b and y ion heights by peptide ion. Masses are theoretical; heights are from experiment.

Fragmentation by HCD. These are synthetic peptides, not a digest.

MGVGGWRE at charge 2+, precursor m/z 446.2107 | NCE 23
148.060 ; intensité 1 y1,
189.069 ; intensité 42 b2,
274.135 ; intensité 1 y4²⁺,
288.138 ; intensité 12 b3,
302.646 ; intensité 1 y5²⁺,
304.162 ; intensité 1 y2,
345.159 ; intensité 2 b4,
352.180 ; intensité 8 y6²⁺,
372.684 ; intensité 1 b7²⁺,
380.690 ; intensité 1 y7²⁺,
402.181 ; intensité 1 b5,
490.241 ; intensité 3 y3,
547.262 ; intensité 15 y4,
588.260 ; intensité 1 b6,
604.284 ; intensité 100 y5,
703.352 ; intensité 21 y6,
744.361 ; intensité 1 b7,
760.374 ; intensité 63 y7

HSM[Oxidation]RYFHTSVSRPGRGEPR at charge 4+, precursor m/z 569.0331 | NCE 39
175.119 ; intensité 35 y1,
225.098 ; intensité 13 b2,
272.172 ; intensité 100 y2,
384.709 ; intensité 4 y7²⁺,
433.569 ; intensité 3 y12³⁺,
458.236 ; intensité 5 y4,
462.760 ; intensité 2 y8²⁺,
479.255 ; intensité 5 y13³⁺,
488.216 ; intensité 2 b7²⁺,
555.810 ; intensité 2 y10²⁺,
599.326 ; intensité 15 y11²⁺,
634.666 ; intensité 4 y16³⁺,
649.850 ; intensité 13 y12²⁺,
671.358 ; intensité 12 y6,
718.379 ; intensité 17 y13²⁺,
768.411 ; intensité 5 y7,
838.366 ; intensité 3 b6

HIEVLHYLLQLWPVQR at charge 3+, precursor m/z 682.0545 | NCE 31
175.119 ; intensité 16 y1,
250.153 ; intensité 5 y4²⁺,
251.150 ; intensité 23 b2,
365.206 ; intensité 84 b6²⁺,
446.737 ; intensité 90 b7²⁺,
479.261 ; intensité 11 b4,
499.299 ; intensité 100 y4,
503.279 ; intensité 64 b8²⁺,
559.821 ; intensité 36 b9²⁺,
592.345 ; intensité 32 b5,
623.851 ; intensité 64 b10²⁺,
685.378 ; intensité 67 y5,
729.404 ; intensité 23 b6,
798.462 ; intensité 48 y6,
926.521 ; intensité 48 y7,
1005.552 ; intensité 6 b8,
1039.605 ; intensité 38 y8,
1152.689 ; intensité 20 y9,
1315.752 ; intensité 9 y10

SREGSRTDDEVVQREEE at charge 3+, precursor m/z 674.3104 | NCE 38
148.060 ; intensité 9 y1,
244.140 ; intensité 7 b2,
277.103 ; intensité 1 y2,
337.172 ; intensité 11 b6²⁺,
373.183 ; intensité 4 b3,
387.696 ; intensité 3 b7²⁺,
430.204 ; intensité 4 b4,
445.210 ; intensité 72 b8²⁺,
502.723 ; intensité 100 b9²⁺,
517.237 ; intensité 8 b5,
562.247 ; intensité 10 y4,
567.245 ; intensité 30 b10²⁺,
616.779 ; intensité 24 b11²⁺,
666.313 ; intensité 24 b12²⁺,
690.305 ; intensité 18 y5,
730.342 ; intensité 16 b13²⁺,
752.847 ; intensité 2 y12²⁺,
789.374 ; intensité 33 y6,
824.874 ; intensité 15 y14²⁺,
888.442 ; intensité 24 y7,
889.395 ; intensité 27 y15²⁺,
889.412 ; intensité 27 b8,
1017.485 ; intensité 32 y8,
1132.512 ; intensité 19 y9,
1247.539 ; intensité 3 y10,
1348.586 ; intensité 3 y11

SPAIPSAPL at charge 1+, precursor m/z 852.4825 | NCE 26
185.092 ; intensité 2 b2,
229.155 ; intensité 20 y2,
256.129 ; intensité 32 b3,
300.192 ; intensité 6 y3,
369.213 ; intensité 34 b4,
387.224 ; intensité 1 y4,
466.266 ; intensité 5 b5,
484.277 ; intensité 100 y5,
553.298 ; intensité 3 b6,
597.361 ; intensité 5 y6,
624.335 ; intensité 43 b7,
721.388 ; intensité 4 b8,
765.451 ; intensité 1 y8

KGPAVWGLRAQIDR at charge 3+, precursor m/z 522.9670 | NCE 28
175.119 ; intensité 10 y1,
186.124 ; intensité 2 b2,
403.230 ; intensité 1 y3,
453.282 ; intensité 1 b5,
464.770 ; intensité 3 y8²⁺,
557.809 ; intensité 15 y9²⁺,
602.326 ; intensité 1 y5,
607.344 ; intensité 8 y10²⁺,
642.862 ; intensité 9 y11²⁺,
691.389 ; intensité 36 y12²⁺,
696.891 ; intensité 11 b13²⁺,
719.899 ; intensité 100 y13²⁺

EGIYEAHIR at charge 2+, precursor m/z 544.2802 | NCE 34
175.119 ; intensité 22 y1,
187.071 ; intensité 28 b2,
248.653 ; intensité 3 y4²⁺,
288.203 ; intensité 13 y2,
300.155 ; intensité 8 b3,
313.174 ; intensité 3 y5²⁺,
394.706 ; intensité 21 y6²⁺,
425.262 ; intensité 22 y3,
451.248 ; intensité 3 y7²⁺,
463.219 ; intensité 1 b4,
479.759 ; intensité 3 y8²⁺,
496.299 ; intensité 66 y4,
625.342 ; intensité 67 y5,
788.405 ; intensité 100 y6,
901.489 ; intensité 6 y7,
958.510 ; intensité 6 y8

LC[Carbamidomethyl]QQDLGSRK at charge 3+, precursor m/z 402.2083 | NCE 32
147.113 ; intensité 7 y1,
224.137 ; intensité 6 y4²⁺,
274.122 ; intensité 18 b2,
280.679 ; intensité 15 y5²⁺,
303.214 ; intensité 2 y2,
338.193 ; intensité 4 y6²⁺,
390.246 ; intensité 12 y3,
402.181 ; intensité 6 b3,
402.222 ; intensité 2 y7²⁺,
447.267 ; intensité 100 y4,
466.251 ; intensité 5 y8²⁺,
529.756 ; intensité 3 b9²⁺,
530.239 ; intensité 6 b4,
546.267 ; intensité 27 y9²⁺,
560.352 ; intensité 34 y5,
645.266 ; intensité 9 b5,
675.378 ; intensité 34 y6,
803.437 ; intensité 27 y7

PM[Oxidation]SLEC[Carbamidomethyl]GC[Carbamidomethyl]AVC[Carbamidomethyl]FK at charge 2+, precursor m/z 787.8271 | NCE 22
147.113 ; intensité 10 y1,
245.095 ; intensité 72 b2,
294.181 ; intensité 29 y2,
332.127 ; intensité 18 b3,
445.212 ; intensité 25 b4,
454.212 ; intensité 77 y3,
553.280 ; intensité 15 y4,
574.254 ; intensité 43 b5,
624.317 ; intensité 12 y5,
734.285 ; intensité 12 b6,
739.301 ; intensité 23 y12²⁺,
784.348 ; intensité 10 y6,
841.370 ; intensité 36 y7,
951.337 ; intensité 5 b8,
1001.400 ; intensité 68 y8,
1022.374 ; intensité 13 b9,
1121.442 ; intensité 46 b10,
1130.443 ; intensité 59 y9,
1243.527 ; intensité 17 y10,
1281.473 ; intensité 18 b11,
1330.559 ; intensité 100 y11,
1428.542 ; intensité 10 b12

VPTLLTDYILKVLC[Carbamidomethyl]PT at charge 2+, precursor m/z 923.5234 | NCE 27
197.128 ; intensité 8 b2,
217.118 ; intensité 100 y2,
298.176 ; intensité 16 b3,
377.149 ; intensité 52 y3,
411.260 ; intensité 20 b4,
524.344 ; intensité 18 b5,
717.396 ; intensité 8 y6,
718.397 ; intensité 6 y12²⁺,
735.453 ; intensité 5 b13²⁺,
740.419 ; intensité 7 b7,
815.468 ; intensité 18 b14²⁺,
830.480 ; intensité 9 y7,
903.482 ; intensité 6 b8,
1016.566 ; intensité 24 b9,
1129.650 ; intensité 8 b10,
1322.702 ; intensité 20 y11,
1356.814 ; intensité 7 b12,
1469.898 ; intensité 15 b13

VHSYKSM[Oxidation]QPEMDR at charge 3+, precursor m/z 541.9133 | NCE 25
175.119 ; intensité 6 y1,
237.135 ; intensité 36 b2,
290.146 ; intensité 1 y2,
324.145 ; intensité 4 y5²⁺,
324.167 ; intensité 3 b3,
421.186 ; intensité 2 y3,
489.229 ; intensité 3 b8²⁺,
505.208 ; intensité 1 y8²⁺,
537.755 ; intensité 1 b9²⁺,
550.229 ; intensité 2 y4,
569.255 ; intensité 6 y9²⁺,
602.277 ; intensité 1 b10²⁺,
647.282 ; intensité 18 y5,
650.787 ; intensité 7 y10²⁺,
694.303 ; intensité 100 y11²⁺,
725.310 ; intensité 5 b12²⁺,
762.832 ; intensité 3 y12²⁺,
775.340 ; intensité 2 y6,
977.451 ; intensité 1 b8,
1009.408 ; intensité 3 y8

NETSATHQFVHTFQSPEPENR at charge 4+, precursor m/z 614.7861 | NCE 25
175.119 ; intensité 3 y1,
244.093 ; intensité 28 b2,
258.132 ; intensité 45 y4²⁺,
289.162 ; intensité 7 y2,
345.140 ; intensité 4 b3,
371.180 ; intensité 33 y6²⁺,
414.696 ; intensité 5 y7²⁺,
418.195 ; intensité 5 b11³⁺,
418.204 ; intensité 5 y3,
478.725 ; intensité 2 y8²⁺,
515.257 ; intensité 100 y4,
543.587 ; intensité 6 b14³⁺,
552.259 ; intensité 2 y9²⁺,
572.597 ; intensité 6 b15³⁺,
604.948 ; intensité 2 b16³⁺,
618.296 ; intensité 3 y15³⁺,
626.789 ; intensité 2 b11²⁺,
644.300 ; intensité 7 y5,
647.962 ; intensité 2 b17³⁺,
651.978 ; intensité 2 y16³⁺,
671.313 ; intensité 4 y11²⁺,
675.657 ; intensité 5 y17³⁺,
677.313 ; intensité 4 b12²⁺,
704.668 ; intensité 16 y18³⁺,
720.847 ; intensité 2 y12²⁺,
738.351 ; intensité 69 y19³⁺,
741.353 ; intensité 26 y6,
781.365 ; intensité 9 y20³⁺,
794.381 ; intensité 4 y13²⁺,
828.385 ; intensité 10 y7,
858.392 ; intensité 22 b15²⁺,
858.410 ; intensité 22 y14²⁺,
956.443 ; intensité 3 y8,
971.440 ; intensité 6 b17²⁺